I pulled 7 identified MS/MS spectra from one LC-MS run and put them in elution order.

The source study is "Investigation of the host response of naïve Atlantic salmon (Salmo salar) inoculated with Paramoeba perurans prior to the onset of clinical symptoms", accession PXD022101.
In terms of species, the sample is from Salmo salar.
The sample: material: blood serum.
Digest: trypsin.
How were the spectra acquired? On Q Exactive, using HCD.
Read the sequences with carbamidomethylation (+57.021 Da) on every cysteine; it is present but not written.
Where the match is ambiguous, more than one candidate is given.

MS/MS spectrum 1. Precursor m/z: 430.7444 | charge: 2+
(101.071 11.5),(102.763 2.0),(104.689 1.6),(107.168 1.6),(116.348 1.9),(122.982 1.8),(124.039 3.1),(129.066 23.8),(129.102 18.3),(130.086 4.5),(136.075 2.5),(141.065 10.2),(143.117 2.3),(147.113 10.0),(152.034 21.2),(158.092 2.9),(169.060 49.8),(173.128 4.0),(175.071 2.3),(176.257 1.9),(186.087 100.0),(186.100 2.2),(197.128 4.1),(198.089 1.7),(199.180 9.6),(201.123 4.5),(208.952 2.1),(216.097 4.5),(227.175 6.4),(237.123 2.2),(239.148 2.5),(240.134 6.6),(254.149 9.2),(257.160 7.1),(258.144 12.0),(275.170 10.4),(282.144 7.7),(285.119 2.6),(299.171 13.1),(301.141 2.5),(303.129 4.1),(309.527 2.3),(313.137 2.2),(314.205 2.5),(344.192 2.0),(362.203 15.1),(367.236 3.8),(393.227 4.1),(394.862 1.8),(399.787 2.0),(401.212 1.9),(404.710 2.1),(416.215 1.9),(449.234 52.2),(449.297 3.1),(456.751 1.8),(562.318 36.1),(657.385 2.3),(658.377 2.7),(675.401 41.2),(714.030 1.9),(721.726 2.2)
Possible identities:
1) GQLISSQK [very strong]
PTMs: none
Share of listed intensity explained: 77%
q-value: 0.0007
Organism: Salmo salar
Interpreted peaks:
101.071  Imm-Q
129.102  y1-H2O
130.086  y1-NH3
147.113  y1
158.092  a2
169.060  b2-NH3
173.128  internal IS-CO
175.071  internal SS
186.087  b2
198.089  internal SQ-H2O
199.180  internal LI-CO
201.123  internal IS
216.097  internal SQ
227.175  internal LI
257.160  y2-H2O
258.144  y2-NH3
275.170  y2
282.144  b3-NH3
285.119  internal SSQ-H2O
299.171  b3
303.129  internal SSQ
314.205  internal LIS
344.192  y3-H2O
362.203  y3
393.227  y7-H2O^2+
416.215  internal ISSQ
449.234  y4
562.318  y5
657.385  y6-H2O
658.377  y6-NH3
675.401  y6

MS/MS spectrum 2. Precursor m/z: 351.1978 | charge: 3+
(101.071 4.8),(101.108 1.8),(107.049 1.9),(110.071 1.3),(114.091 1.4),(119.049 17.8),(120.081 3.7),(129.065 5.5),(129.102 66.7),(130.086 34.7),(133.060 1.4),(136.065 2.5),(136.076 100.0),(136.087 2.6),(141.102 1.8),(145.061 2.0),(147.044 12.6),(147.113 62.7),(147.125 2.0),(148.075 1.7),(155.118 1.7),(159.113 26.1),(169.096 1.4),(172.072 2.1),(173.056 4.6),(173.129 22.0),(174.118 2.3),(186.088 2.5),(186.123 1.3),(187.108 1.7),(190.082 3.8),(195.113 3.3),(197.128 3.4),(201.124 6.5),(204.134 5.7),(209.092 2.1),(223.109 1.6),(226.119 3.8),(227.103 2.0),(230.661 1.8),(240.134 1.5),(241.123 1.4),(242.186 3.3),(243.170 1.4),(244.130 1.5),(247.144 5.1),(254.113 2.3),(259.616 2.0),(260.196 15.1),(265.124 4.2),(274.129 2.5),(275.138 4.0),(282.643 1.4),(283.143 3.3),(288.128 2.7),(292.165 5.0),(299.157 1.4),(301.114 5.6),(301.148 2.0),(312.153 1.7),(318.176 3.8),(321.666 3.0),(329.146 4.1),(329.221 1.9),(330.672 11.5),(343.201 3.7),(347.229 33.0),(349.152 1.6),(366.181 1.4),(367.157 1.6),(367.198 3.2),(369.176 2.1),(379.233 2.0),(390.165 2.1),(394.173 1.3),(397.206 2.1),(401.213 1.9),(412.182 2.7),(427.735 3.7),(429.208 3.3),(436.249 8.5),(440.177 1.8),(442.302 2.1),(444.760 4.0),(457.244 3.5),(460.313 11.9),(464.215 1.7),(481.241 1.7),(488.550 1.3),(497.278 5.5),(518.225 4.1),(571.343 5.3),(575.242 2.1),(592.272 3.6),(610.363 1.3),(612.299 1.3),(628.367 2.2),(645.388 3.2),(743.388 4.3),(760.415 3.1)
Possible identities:
1) YKDGQLSLK [very strong]
PTMs: none
Share of listed intensity explained: 68%
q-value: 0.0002
Organism: Salmo salar
Interpreted peaks:
101.071  Imm-Q
101.108  Imm-K
129.102  y1-H2O
130.086  y1-NH3
136.076  Imm-Y
145.061  internal DG-CO
147.113  y1
173.056  internal DG
173.129  internal LS-CO
174.118  y3^2+
186.088  internal GQ
201.124  internal LS
230.661  y4^2+
242.186  y2-H2O
243.170  y2-NH3
244.130  internal KD
260.196  y2
275.138  b2-NH3
288.128  b5-NH3^2+
292.165  b2
301.114  internal DGQ
301.148  internal KDG
329.221  y3-H2O
347.229  y3
390.165  b3-NH3
429.208  internal KDGQ
436.249  y8-NH3^2+
442.302  y4-H2O
444.760  y8^2+
460.313  y4
464.215  b4
571.343  y5-NH3
575.242  b5-NH3
592.272  b5
628.367  y6-NH3
645.388  y6
743.388  y7-NH3
760.415  y7

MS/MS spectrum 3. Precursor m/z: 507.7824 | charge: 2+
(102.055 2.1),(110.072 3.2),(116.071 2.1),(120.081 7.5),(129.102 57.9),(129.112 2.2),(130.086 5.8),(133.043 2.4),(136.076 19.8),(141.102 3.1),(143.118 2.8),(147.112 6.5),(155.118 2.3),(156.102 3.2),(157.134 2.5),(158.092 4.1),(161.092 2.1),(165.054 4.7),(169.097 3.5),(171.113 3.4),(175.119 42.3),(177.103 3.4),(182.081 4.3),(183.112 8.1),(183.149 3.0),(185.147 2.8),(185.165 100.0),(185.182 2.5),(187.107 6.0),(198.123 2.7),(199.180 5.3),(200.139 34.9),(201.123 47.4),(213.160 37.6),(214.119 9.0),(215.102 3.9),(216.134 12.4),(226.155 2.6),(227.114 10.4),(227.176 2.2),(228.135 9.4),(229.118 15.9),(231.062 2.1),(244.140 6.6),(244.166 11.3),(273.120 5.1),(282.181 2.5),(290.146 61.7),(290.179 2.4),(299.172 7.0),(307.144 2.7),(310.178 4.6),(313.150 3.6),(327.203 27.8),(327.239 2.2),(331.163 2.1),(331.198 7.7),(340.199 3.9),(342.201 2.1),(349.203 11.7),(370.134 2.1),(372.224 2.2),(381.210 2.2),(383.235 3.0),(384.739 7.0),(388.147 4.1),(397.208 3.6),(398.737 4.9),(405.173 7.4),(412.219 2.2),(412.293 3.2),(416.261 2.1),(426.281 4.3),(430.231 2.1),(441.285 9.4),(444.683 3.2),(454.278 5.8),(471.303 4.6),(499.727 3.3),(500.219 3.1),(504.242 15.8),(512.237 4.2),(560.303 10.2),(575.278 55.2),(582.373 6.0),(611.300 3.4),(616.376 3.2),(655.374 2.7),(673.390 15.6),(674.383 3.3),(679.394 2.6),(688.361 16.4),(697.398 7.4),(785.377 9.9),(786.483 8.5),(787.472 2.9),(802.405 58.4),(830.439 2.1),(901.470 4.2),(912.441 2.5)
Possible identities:
1) LVNIAVDDR [very strong]
PTMs: none
Share of listed intensity explained: 54%
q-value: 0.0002
Interpreted peaks:
129.112  Imm-R
143.118  internal AV-CO
158.092  y1-NH3
171.113  internal AV
175.119  y1
185.165  a2
187.107  internal VD-CO
200.139  internal NI-CO
213.160  b2
214.119  internal VN
215.102  internal VD
228.135  internal NI
231.062  internal DD
273.120  y2-NH3
290.146  y2
299.172  internal NIA
310.178  b3-NH3
327.203  b3
388.147  y3-NH3
405.173  y3
504.242  y4
575.278  y5
688.361  y6
785.377  y7-NH3
802.405  y7
901.470  y8

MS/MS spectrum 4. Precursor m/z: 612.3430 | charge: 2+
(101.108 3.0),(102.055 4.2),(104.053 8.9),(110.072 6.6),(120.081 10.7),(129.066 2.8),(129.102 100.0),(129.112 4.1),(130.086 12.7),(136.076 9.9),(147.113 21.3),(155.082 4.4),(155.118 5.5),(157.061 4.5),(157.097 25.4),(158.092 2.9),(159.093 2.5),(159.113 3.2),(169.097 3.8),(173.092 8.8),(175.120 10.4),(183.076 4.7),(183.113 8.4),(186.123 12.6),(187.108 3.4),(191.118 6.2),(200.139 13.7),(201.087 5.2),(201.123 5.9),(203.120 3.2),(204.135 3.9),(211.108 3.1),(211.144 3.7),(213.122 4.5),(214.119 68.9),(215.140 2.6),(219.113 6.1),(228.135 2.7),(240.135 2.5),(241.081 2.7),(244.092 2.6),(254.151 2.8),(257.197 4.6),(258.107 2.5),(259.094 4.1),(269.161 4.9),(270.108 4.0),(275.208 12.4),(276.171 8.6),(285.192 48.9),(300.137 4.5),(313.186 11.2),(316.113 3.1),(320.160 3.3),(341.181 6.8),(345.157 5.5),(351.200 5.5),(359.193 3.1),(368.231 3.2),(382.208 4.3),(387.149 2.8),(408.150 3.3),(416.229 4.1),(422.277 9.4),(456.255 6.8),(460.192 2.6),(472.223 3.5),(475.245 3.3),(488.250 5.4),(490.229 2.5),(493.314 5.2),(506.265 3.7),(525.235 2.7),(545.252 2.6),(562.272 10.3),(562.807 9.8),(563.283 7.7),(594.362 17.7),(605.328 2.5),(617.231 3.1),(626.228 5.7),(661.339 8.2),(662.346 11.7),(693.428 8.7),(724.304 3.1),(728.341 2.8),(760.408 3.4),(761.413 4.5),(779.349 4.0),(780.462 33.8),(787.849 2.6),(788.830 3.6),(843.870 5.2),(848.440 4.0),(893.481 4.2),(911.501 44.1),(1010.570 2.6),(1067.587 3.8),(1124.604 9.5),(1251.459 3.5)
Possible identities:
1) VNVFDNLFKK [very strong]
PTMs: none
Share of listed intensity explained: 47%
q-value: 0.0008
Organism: Salmo salar
Interpreted peaks:
101.108  Imm-K
120.081  Imm-F
129.102  y1-H2O
130.086  y1-NH3
147.113  y1
186.123  a2
214.119  b2
257.197  y2-H2O
275.208  y2
285.192  a3
313.186  b3
422.277  y3
456.255  y7^2+
490.229  internal FDNL
562.807  y9^2+
893.481  y7-H2O
911.501  y7
1010.570  y8
1124.604  y9
Apparently also in the isolation window: EASSSVVSGWGR (2+), giving y1 175.120, b2 201.087, y4 475.245, y5 562.272, y6 661.339, y7 760.408

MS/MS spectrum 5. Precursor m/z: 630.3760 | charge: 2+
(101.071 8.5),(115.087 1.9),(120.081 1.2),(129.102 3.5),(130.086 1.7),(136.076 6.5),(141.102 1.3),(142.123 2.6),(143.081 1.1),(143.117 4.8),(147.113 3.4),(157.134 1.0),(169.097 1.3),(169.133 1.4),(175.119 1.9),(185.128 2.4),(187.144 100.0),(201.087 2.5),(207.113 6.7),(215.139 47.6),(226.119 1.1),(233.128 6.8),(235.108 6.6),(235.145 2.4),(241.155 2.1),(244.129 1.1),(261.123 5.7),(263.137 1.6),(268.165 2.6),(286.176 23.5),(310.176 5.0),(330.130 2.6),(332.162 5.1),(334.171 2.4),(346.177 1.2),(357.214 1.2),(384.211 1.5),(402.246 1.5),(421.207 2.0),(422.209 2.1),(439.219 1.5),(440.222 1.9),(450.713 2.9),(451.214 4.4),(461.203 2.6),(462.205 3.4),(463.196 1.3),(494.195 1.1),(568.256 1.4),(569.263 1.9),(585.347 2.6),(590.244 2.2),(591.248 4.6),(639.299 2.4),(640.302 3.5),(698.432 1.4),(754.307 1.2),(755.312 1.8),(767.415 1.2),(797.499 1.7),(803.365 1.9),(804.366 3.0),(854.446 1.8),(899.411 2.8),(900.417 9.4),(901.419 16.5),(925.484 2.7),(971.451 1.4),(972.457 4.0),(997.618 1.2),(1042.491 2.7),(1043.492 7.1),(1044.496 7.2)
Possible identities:
1) YVTVVLPGQKR [strong]
PTMs: none
Share of listed intensity explained: 8%
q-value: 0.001
Organism: Salmo salar
Interpreted peaks:
101.071  Imm-Q
136.076  Imm-Y
175.119  y1
235.145  a2
263.137  b2
346.177  b3-H2O
585.347  y5
698.432  y6
797.499  y7
997.618  y9

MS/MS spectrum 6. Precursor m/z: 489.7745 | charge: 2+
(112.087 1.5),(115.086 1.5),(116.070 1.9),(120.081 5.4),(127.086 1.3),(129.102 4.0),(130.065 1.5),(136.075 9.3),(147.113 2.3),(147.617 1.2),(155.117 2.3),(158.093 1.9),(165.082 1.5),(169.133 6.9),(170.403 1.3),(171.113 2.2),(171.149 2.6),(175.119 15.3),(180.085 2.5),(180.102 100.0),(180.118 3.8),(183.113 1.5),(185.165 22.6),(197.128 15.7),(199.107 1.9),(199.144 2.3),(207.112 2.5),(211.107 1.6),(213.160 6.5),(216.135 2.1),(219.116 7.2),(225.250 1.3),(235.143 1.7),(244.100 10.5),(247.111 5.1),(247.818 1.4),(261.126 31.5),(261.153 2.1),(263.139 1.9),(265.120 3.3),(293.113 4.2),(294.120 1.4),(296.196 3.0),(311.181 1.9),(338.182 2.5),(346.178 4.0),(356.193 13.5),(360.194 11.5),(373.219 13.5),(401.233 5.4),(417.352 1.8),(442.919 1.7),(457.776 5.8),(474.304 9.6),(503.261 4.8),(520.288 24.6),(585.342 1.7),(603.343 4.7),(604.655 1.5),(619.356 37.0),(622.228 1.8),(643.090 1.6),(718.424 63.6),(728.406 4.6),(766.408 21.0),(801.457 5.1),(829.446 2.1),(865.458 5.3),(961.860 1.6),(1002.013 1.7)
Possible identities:
1) LM(ox)VVFPTR [very strong]
PTMs: oxidation on M2
Share of listed intensity explained: 51%
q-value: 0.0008
Organism: Salmo salar
Interpreted peaks:
112.087  Imm-R-NH3
120.081  Imm-F
158.093  y1-NH3
171.113  internal PT-CO
171.149  internal VV-CO
175.119  y1
197.128  b2-CH4SO
199.107  internal PT
199.144  internal VV
219.116  internal M(ox)V-CO
247.111  internal M(ox)V
261.126  b2
296.196  b3-CH4SO
346.178  internal M(ox)VV
356.193  y3-NH3
360.194  b3
373.219  y3
457.776  precursor-CH4SO^2+
503.261  y4-NH3
520.288  y4
619.356  y5
718.424  y6
801.457  y7-CH4SO
865.458  y7

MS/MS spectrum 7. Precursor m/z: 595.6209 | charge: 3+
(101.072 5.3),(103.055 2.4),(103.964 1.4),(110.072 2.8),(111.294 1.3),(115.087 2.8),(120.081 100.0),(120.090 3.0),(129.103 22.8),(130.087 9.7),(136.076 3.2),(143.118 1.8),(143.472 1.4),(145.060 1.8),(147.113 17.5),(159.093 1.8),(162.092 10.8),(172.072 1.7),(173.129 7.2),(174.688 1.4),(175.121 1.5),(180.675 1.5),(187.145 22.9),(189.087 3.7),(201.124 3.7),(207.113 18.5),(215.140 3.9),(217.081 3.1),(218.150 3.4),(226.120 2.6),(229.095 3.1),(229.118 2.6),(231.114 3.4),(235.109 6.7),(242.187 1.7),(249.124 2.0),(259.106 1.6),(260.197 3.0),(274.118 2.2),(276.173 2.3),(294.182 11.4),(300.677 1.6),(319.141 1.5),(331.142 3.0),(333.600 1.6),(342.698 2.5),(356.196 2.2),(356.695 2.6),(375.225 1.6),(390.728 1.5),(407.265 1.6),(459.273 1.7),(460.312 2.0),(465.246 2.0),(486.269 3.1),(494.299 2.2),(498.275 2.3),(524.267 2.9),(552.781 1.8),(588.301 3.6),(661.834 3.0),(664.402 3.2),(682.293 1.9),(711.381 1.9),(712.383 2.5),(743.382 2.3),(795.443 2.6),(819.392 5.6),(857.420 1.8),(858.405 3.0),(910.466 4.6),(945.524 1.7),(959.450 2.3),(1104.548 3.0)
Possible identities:
1) FSGNGFAGHDMGLSIFK [very strong]
PTMs: none
Share of listed intensity explained: 64%
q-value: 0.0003
Organism: Salmo salar
Interpreted peaks:
110.072  Imm-H
120.081  Imm-F
129.103  y1-H2O
130.087  y1-NH3
145.060  internal SG
147.113  y1
172.072  internal GN
173.129  internal LS-CO
201.124  internal LS
207.113  a2
229.095  internal GNG
235.109  b2
259.106  internal SGN
274.118  b3-H2O
276.173  y2-H2O
294.182  y2
319.141  internal NGF
407.265  y3
494.299  y4
524.267  y9^2+
552.781  y10^2+
588.301  y11^2+
661.834  y12^2+
664.402  y6
795.443  y7
819.392  y16^2+
910.466  y8
1104.548  y10